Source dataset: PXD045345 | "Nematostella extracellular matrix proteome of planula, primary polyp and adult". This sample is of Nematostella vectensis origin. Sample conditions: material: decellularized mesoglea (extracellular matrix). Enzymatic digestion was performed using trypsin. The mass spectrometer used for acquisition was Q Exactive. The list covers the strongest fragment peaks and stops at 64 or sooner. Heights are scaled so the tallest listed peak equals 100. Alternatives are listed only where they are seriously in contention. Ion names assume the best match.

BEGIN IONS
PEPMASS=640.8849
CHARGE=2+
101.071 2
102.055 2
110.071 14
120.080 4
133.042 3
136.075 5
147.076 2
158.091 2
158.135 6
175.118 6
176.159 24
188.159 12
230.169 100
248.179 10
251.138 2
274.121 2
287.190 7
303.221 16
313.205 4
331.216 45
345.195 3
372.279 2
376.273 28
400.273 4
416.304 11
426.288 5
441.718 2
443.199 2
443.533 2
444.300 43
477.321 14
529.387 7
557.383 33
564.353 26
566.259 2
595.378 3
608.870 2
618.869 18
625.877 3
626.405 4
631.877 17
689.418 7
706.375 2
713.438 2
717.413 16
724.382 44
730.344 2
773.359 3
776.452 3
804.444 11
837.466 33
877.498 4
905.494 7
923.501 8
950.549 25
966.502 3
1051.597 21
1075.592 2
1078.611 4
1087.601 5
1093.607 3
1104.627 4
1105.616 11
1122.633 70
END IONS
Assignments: 133.042: immonium C(cam), 230.169: intact tag, 274.121: LC(+57.02) internal, 303.221: a1, 331.216: b1, 376.273: y1, 416.304: a2, 426.288: b2-H2O, 444.300: b2, 477.321: y2, 529.387: a3, 557.383: b3, 564.353: y3, 631.877: precursor-H2O^2, 689.418: a4, 706.375: y4-H2O, 717.413: b4, 724.382: y4, 776.452: a5, 804.444: b5, 837.466: y5, 877.498: a6, 905.494: b6, 950.549: y6
Top hit: (+229.16)-TLLC(+57.02)STK(+229.16) 0.99
Chemical formula: C50[13C]8H103N11[15N]2O16S
Error: -1.8 ppm
Bond coverage: 6 of 6
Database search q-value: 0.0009
Observed mass: 1279.755 Da